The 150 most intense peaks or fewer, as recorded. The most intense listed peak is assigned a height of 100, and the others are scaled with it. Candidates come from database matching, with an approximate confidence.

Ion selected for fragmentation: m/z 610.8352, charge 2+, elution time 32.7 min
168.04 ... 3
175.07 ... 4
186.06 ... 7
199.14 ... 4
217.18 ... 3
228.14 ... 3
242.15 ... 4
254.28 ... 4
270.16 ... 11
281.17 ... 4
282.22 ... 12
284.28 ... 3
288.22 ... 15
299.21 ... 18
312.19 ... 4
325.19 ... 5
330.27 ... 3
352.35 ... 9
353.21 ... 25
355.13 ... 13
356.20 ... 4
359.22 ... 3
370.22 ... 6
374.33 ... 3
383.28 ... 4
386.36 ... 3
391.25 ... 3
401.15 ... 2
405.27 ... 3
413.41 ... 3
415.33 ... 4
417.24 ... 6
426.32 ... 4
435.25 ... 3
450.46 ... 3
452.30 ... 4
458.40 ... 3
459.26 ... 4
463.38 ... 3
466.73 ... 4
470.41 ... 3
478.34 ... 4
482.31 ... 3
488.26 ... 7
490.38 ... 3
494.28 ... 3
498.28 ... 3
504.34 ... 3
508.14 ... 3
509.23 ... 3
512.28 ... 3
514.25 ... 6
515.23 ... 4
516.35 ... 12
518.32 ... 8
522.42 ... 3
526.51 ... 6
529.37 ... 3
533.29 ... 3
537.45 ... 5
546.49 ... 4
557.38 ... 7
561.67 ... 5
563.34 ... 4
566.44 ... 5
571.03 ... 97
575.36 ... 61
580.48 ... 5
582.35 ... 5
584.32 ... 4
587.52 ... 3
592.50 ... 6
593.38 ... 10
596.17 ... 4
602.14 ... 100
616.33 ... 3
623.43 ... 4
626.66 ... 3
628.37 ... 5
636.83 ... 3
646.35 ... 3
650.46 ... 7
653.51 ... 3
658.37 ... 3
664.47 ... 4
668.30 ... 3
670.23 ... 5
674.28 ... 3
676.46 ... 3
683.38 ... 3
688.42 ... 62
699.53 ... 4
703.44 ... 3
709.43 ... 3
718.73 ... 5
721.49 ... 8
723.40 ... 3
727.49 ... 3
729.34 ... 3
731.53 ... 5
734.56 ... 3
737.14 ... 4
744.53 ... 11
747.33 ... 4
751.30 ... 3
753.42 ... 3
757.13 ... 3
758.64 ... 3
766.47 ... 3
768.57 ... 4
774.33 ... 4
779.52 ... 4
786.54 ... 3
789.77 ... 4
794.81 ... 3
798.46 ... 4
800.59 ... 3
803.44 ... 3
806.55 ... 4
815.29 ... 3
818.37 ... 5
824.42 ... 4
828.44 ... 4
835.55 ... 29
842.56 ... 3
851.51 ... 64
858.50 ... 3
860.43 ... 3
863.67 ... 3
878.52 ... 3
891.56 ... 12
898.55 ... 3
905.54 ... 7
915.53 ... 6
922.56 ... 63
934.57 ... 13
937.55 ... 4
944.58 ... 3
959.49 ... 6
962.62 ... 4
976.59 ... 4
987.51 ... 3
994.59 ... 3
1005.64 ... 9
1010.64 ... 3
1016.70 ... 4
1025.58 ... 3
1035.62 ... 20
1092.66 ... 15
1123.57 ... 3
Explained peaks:
- y1, 175.07
- y2, 288.22
- y3, 417.24
- y4, 518.32
- y5, 575.36
- y6, 688.42
- y7, 851.51
- y8, 922.56
- y9, 1035.62
- y10, 1092.66
- b2, 186.06
- b3, 299.21
- b4, 370.22
- b5, 533.29
- b6, 646.35
- b7, 703.44
- y2-H2O, 270.16
- y5-H2O, 557.38
- b3-H2O, 281.17
- b3-NH3, 282.22
- b4-H2O, 352.35
- b4-NH3, 353.21
- b5-NH3, 516.35
- b6-H2O, 628.37
- b9-H2O, 915.53
- precursor-H2O++, 602.14
Suggested sequence: QGLAYLGTEIR
How sure: high
Modified residues: none
Mass error: -0.2 ppm
Bond coverage: 10 of 10

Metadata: Sample conditions: run type: fraction series; organism: Candidatus Nanohaloarchaeum antarcticus with Halorubrum lacusprofundi (enrichment co-culture); material: cells (whole cell protein extract); extract: SDS-PAGE gel slice, in-gel trypsin digest; fraction: gel slice 95-175 kDa. For digestion, trypsin was used. Instrument for these spectra: Orbitrap Fusion Lumos. Low-resolution MS/MS; allow 0.5 m/z on fragment masses.